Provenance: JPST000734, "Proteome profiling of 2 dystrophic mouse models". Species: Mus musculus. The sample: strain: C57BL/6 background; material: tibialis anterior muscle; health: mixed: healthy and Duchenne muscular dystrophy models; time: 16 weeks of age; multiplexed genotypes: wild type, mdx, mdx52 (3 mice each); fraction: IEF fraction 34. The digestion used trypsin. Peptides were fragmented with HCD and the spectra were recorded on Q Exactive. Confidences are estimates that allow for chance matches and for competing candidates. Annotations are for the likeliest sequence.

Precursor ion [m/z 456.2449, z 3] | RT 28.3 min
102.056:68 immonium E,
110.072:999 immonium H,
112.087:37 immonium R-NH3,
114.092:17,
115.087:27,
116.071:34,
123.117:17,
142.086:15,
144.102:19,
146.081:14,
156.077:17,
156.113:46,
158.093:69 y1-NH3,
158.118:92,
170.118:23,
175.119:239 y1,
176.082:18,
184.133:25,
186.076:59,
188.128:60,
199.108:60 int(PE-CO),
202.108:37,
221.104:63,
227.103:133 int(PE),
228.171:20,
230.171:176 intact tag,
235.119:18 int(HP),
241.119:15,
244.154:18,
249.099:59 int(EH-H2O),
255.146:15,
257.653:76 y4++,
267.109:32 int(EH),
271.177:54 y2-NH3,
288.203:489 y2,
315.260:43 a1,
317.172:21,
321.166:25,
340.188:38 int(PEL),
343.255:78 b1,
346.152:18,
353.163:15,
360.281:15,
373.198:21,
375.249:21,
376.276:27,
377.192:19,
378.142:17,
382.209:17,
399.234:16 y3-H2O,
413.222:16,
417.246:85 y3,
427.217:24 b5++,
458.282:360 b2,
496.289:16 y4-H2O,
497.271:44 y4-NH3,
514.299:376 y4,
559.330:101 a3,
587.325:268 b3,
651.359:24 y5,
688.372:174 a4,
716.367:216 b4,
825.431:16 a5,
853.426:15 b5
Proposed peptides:
  [TMT6plex]-LDEEHPELR, probability 99%
Modifications: a TMT 6/10/11-plex tag on the N-terminus
Molecular formula: C56[13C]4H96N15[15N]O20
Precursor mass error: +2.7 ppm
Share of listed intensity explained: 83%
Protein: Secernin-1 (Scrn1, Q9CZC8)
Protein positions: 197-205
Species: Mus musculus